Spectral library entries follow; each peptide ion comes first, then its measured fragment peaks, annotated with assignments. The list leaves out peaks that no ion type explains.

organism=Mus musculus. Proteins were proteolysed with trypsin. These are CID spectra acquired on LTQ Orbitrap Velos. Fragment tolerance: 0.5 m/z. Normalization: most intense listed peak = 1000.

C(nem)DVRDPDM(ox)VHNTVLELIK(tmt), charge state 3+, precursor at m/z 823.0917
376.35  299 = y1; 489.32  406 = y2; 602.44  381 = y3; 714.23  481 = b5; 715.23  178 = b5+i; 731.44  442 = y4
762.99  375 = b12^2; 771.66  254 = y11^2; 812.43  211 = b13^2; 844.54  557 = y5; 869.07  599 = b14^2; 877.33  182 = y13^2
926.26  160 = b7; 933.69  814 = b15^2; 943.63  266 = y6; 990.21  1000 = b16^2; 1044.67  273 = y7; 1046.74  355 = b17^2
Confidence in the match: 0.98